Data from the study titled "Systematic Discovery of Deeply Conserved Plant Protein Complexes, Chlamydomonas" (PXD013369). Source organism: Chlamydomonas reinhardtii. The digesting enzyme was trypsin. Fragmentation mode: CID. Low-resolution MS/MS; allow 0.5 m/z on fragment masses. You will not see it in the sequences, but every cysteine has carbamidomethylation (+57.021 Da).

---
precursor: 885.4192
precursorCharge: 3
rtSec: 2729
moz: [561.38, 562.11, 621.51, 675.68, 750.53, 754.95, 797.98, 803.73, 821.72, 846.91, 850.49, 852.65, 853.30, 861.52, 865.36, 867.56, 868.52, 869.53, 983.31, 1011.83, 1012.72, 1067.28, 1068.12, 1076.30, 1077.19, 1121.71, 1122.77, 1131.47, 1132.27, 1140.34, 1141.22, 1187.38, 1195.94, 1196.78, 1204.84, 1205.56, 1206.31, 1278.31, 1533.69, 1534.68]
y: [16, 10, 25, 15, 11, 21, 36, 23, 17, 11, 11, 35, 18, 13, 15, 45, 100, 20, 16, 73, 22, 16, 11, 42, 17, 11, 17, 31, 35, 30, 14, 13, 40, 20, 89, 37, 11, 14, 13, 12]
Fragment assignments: 561.38 = y9²⁺ | 621.51 = y5 | 675.68 = y11²⁺ | 750.53 = y6 | 803.73 = y19³⁺ | 821.72 = y13²⁺ | 852.65 = y20³⁺ | 861.52 = y7-H2O | 983.31 = y15²⁺ | 1011.83 = y16²⁺ | 1076.30 = y17²⁺ | 1121.71 = y9 | 1122.77 = b18²⁺ | 1140.34 = y18²⁺ | 1204.84 = y19²⁺ | 1278.31 = y20²⁺ | 1533.69 = b12 | 1534.68 = b12 iso1
Plausible peptides:
- VFEQEGWHYELDNKEEPLTYK	99%
Modified residues: none
Elemental formula: C122H172N28O39
Precursor mass error: +0.8 ppm
Bonds covered: 12 of 20
Taxon: Chlamydomonas reinhardtii
Precursor neutral mass: 2653.236 Da
Stretches of unproven order: W7-H8, Y9-E10, L11-D12, N13-E15, P17-L18, T19-K21